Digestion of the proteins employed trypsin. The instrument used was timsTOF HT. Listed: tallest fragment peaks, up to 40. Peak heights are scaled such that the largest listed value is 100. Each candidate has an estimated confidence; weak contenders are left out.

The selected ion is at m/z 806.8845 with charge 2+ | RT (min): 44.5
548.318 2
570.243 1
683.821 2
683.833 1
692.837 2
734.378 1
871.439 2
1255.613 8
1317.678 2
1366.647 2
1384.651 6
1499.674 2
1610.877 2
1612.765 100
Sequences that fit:
1) LDEPDATHGEPLYR (prob. 0.99)
Elemental formula: C70H105N19O25; Precursor neutral mass: 1611.754 Da; Order not fixed by the main ion series: P4-D5, A6-T7, G9-E10, P11-R14
Assigned peaks: y4 (548.318), b5 (570.243), y12-H2O(2+) (683.821), y12(2+) (692.837), y6 (734.378), y7 (871.439), y11 (1255.613), y12-H2O (1366.647), y12 (1384.651), y13 (1499.674), precursor (1612.765)